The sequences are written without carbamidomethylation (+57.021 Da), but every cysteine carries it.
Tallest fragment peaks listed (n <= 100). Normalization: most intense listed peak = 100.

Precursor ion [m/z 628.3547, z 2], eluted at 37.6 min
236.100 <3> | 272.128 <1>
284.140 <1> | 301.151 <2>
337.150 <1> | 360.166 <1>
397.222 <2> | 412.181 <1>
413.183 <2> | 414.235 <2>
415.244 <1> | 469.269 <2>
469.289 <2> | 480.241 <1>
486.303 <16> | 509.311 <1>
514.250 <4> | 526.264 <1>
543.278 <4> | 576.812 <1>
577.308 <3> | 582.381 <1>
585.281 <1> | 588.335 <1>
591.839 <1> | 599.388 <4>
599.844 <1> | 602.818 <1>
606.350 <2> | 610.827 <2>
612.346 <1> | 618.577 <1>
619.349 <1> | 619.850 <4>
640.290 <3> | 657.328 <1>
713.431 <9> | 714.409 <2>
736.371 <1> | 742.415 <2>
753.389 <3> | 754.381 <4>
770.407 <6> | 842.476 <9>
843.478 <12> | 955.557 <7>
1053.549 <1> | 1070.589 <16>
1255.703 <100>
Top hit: GKDLENLPITR (high, 99%)
Mods: none; Error: +1.3 ppm; Matched intensity: 73%; Source protein: TonB-linked outer membrane protein, SusC/RagA family (SAMN05444388_101374, A0A1M5GE35); Location: 127-137; Organism: Flavobacterium johnsoniae; Measured neutral mass: 1254.695 Da
Assignments: 1255.70 parent; 486.30 y4; 1070.59 y9; 842.48 y7; 713.43 y6; 955.56 y8; 770.41 b7; 543.28 b5; 599.39 y5; 640.29 b6-NH3; 301.15 b3; 414.24 b4; 742.42 a7; 1053.55 y9-NH3; 599.84 y10 2+; 619.35 parent-H2O 2+

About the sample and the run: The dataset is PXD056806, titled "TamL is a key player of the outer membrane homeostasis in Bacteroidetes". Sample: Flavobacterium johnsoniae. Sample conditions: medium: CYE medium. Protein cleavage by trypsin. The data come from timsTOF Pro.